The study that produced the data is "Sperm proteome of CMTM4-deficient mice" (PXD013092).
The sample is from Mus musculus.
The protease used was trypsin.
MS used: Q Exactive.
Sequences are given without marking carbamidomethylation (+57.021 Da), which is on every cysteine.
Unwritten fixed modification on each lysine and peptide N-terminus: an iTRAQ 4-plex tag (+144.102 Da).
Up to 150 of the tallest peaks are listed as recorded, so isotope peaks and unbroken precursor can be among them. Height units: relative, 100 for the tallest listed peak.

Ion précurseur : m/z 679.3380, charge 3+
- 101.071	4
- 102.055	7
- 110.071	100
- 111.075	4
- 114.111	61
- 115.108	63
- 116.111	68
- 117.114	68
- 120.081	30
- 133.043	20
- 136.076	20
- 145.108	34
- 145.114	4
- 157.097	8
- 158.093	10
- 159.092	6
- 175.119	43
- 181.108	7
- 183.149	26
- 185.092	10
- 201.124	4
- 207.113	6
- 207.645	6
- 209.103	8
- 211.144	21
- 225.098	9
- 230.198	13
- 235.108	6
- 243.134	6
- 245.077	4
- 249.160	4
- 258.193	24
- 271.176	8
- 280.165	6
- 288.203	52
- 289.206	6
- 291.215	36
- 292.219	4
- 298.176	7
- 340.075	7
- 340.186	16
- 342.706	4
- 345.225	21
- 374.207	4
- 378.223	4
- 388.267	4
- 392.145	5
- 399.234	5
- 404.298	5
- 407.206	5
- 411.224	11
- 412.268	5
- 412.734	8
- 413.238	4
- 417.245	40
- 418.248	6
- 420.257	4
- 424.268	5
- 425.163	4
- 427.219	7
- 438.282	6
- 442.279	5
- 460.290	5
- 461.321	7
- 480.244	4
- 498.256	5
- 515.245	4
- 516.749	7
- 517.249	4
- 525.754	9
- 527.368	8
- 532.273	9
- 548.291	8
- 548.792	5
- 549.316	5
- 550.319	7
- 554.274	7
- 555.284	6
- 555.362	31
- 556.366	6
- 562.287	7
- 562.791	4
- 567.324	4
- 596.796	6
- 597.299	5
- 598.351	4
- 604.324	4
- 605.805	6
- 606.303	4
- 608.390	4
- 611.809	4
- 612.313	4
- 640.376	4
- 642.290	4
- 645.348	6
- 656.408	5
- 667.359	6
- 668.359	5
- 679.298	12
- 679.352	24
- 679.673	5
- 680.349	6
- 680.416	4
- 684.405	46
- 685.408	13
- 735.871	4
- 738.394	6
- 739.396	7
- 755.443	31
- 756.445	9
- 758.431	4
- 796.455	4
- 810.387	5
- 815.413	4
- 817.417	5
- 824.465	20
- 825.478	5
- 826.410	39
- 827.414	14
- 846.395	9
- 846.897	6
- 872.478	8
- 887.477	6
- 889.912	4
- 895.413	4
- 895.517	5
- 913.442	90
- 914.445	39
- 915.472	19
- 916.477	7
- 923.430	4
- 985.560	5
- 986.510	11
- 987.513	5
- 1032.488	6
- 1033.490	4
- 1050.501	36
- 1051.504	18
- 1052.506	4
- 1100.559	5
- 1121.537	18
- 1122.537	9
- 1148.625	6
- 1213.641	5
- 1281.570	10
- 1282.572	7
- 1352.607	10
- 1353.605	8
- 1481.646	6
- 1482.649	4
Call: LSPLEACAHSFFDELR
Assignment confidence: high, 99%
Modified residues: only the fixed ones
Monoisotopic mass: 2034.9955 Da
Mass error: -1.6 ppm
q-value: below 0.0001
Organism: Mus musculus
Precursor neutral mass: 2034.992 Da
Annotation: [(175.119, "y1"), (288.203, "y2"), (417.245, "y3"), (532.273, "y4"), (826.410, "y6"), (913.442, "y7"), (1050.501, "y8"), (525.754, "y8^2+"), (1121.537, "y9"), (1281.570, "y10"), (1352.607, "y11"), (1481.646, "y12"), (846.395, "y14^2+"), (889.912, "y15^2+"), (258.193, "b1"), (345.225, "b2"), (442.279, "b3"), (555.362, "b4"), (684.405, "b5"), (755.443, "b6"), (915.472, "b7"), (986.510, "b8"), (562.287, "b9^2+"), (605.805, "b10^2+"), (810.387, "b13^2+"), (158.093, "y1-NH3"), (271.176, "y2-NH3"), (399.234, "y3-H2O"), (515.245, "y4-NH3"), (1032.488, "y8-H2O"), (516.749, "y8-H2O^2+"), (424.268, "b3-H2O"), (596.796, "b10-H2O^2+"), (230.198, "a1"), (527.368, "a4"), (656.408, "a5"), (887.477, "a7"), (157.097, "internal-SP-CO"), (181.108, "internal-AH-CO"), (183.149, "internal-PL-CO"), (185.092, "internal-SP"), (207.113, "internal-SF-CO"), (209.103, "internal-AH"), (211.144, "internal-PL"), (225.098, "internal-HS"), (235.108, "internal-SF"), (243.134, "internal-LE"), (245.077, "internal-DE"), (280.165, "internal-SPL-H2O"), (298.176, "internal-SPL"), (340.186, "internal-PLE"), (392.145, "internal-FDE"), (411.224, "internal-PLEA"), (427.219, "internal-SPLE"), (642.290, "internal-PLEACA"), (102.055, "imm E"), (110.071, "imm H"), (120.081, "imm F"), (133.043, "imm C(cam)"), (145.108, "tag ion"), (114.111, "reporter"), (115.108, "reporter"), (116.111, "reporter"), (117.114, "reporter"), (111.075, "imm H isotope"), (289.206, "y2 isotope"), (418.248, "y3 isotope"), (517.249, "y8-H2O^2+ isotope"), (556.366, "b4 isotope"), (562.791, "b9^2+ isotope"), (597.299, "b10-H2O^2+ isotope"), (606.303, "b10^2+ isotope"), (685.408, "b5 isotope"), (756.445, "b6 isotope"), (827.414, "y6 isotope"), (846.897, "y14^2+ isotope"), (914.445, "y7 isotope"), (916.477, "b7 isotope"), (987.513, "b8 isotope"), (1033.490, "y8-H2O isotope"), (1051.504, "y8 isotope"), (1052.506, "y8 2nd isotope"), (1122.537, "y9 isotope"), (1282.572, "y10 isotope"), (1353.605, "y11 isotope"), (1482.649, "y12 isotope")]